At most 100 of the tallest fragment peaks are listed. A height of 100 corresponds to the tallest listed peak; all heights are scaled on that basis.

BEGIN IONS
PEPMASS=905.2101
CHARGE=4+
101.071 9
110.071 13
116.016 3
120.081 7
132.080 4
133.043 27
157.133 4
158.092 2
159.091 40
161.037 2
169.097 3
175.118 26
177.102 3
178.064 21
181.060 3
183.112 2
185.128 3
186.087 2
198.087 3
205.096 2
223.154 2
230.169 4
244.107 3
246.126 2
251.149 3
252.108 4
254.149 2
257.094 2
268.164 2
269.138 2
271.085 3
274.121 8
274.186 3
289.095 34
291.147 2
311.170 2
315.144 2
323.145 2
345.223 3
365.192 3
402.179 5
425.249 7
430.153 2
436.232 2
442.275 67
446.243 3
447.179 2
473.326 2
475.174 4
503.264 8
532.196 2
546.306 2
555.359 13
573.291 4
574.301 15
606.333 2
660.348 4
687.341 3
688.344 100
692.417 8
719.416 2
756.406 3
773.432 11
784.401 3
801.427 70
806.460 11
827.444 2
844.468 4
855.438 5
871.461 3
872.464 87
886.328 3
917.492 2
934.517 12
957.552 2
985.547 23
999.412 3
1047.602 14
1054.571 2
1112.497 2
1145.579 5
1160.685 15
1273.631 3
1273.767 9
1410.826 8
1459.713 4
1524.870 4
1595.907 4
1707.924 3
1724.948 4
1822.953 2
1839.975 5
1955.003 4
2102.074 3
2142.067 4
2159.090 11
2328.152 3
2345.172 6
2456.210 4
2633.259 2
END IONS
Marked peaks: 175.118 is y1, 274.186 is y2, 345.223 is y3, 442.275 is y4, 555.359 is y5, 692.417 is y6, 806.460 is y7, 934.517 is y8, 1047.602 is y9, 1160.685 is y10, 1273.767 is y11, 1410.826 is y12, 1524.870 is y13, 1595.907 is y14, 1724.948 is y15, 1839.975 is y16, 1955.003 is y17, 2102.074 is y18, 2159.090 is y19, 2345.172 is y20, 2633.259 is y22, 446.243 is b2, 503.264 is b3, 574.301 is b4, 688.344 is b5, 801.427 is b6, 872.464 is b7, 985.547 is b8, 1145.579 is b9, 1273.631 is b10, 1459.713 is b11, 158.092 is y1-NH3, 425.249 is y4-NH3, 917.492 is y8-NH3, 1707.924 is y15-NH3, 1822.953 is y16-NH3, 2142.067 is y19-NH3, 2328.152 is y20-NH3, 2456.210 is y21-NH3, 784.401 is b6-NH3, 855.438 is b7-NH3, 546.306 is a4, 660.348 is a5, 773.432 is a6, 844.468 is a7, 957.552 is a8, 157.133 is internal LA-CO, 169.097 is internal PA, 177.102 is internal GF-CO, 185.128 is internal LA, 186.087 is internal AN, 205.096 is internal GF, 223.154 is internal HL-CO, 244.107 is internal WG, 246.126 is internal IC(cam)-CO, 251.149 is internal HL, 252.108 is internal NH, 268.164 is internal PAV, 274.121 is internal IC(cam), 289.095 is internal C(cam)Q, 315.144 is internal QW, 323.145 is internal ANH, 365.192 is internal NHL, 402.179 is internal IC(cam)Q, 430.153 is internal DEAN, 436.232 is internal ANHL, 475.174 is internal C(cam)QW, 532.196 is internal C(cam)QWG, 101.071 is imm(Q), 110.071 is imm(H), 120.081 is imm(F), 133.043 is imm(C(cam)), 159.091 is imm(W), 230.169 is whole tag
Proposed peptides:
- (tmt)-DTGANLAIC(cam)QWGFDDEANHLLLQNHLPAVR (confident, 99%)
Modifications: a TMT 6/10/11-plex tag on the N-terminus and carbamidomethylation on C9
Molecular formula: C156[13C]4H246N45[15N]O48S
Precursor mass error: +1.8 ppm
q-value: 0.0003
Precursor neutral mass: 3616.811 Da

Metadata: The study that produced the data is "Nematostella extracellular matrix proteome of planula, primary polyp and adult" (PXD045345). Species sampled: Nematostella vectensis. The study defines the extracellular matrix proteome (matrisome) of the sea anemone Nematostella vectensis and how it changes across life stages. Decellularized mesoglea from planula larvae (3 dpf), primary polyps (10 dpf) and adults was analysed in biological triplicates by TMT9plex quantitative proteomics with high pH fractionation. Experimental condition: material: decellularized mesoglea (extracellular matrix). Proteolysis: trypsin. Acquisition instrument: Q Exactive.